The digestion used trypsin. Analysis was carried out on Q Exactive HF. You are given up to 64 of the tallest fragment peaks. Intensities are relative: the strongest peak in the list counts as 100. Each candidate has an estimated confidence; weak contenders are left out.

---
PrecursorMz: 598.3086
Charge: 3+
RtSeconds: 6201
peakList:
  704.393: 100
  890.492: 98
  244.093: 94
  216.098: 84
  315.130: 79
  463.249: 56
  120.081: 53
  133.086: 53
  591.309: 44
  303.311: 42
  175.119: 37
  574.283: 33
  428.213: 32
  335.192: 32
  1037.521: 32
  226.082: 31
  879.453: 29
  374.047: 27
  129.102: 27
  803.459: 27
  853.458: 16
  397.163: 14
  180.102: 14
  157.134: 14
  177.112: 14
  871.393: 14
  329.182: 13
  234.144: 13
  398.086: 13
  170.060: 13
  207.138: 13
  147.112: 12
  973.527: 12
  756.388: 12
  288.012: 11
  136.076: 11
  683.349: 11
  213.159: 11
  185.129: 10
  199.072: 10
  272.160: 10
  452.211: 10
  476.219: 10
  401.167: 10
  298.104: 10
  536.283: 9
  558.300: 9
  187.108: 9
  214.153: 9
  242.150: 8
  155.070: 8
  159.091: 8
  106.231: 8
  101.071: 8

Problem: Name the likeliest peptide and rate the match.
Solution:
#1 NEAISQLM[+15.9949]SVIQGATSK (confidence 99%)

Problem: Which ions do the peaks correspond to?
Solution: y1 = 147.112 | y2 = 234.144 | y3 = 335.192 | y5 = 463.249 | y6 = 591.309 | y7 = 704.393 | y8 = 803.459 | y9 = 890.492 | y10 = 1037.521 | y13^2 = 683.349 | b2 = 244.093 | b3 = 315.130 | b4 = 428.213 | b7 = 756.388 | y1-18 = 129.102 | y6-17 = 574.283 | y10-64 = 973.527 | b2-18 = 226.082 | b3-17 = 298.104 | a2 = 216.098 | int AI-28 = 157.134 | int AI = 185.129 | int SV = 187.108 | int VI = 213.159 | int QL-28 = 214.153 | int QL = 242.150 | int AIS = 272.160 | int ISQ = 329.182 | int SQLM[+15.9949] = 476.219 | Q immonium = 101.071

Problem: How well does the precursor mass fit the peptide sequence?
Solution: By calculation the m/z is 598.3085, which means an error of +0.2 ppm.

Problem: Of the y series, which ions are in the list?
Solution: y1, y2, y3, y5, y6, y7, y8, y9, y10 and y13.

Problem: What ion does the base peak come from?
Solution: The ion y7 gives the peak at m/z 704.393; it corresponds to the last 7 residues (IQGATSK), charge 1+.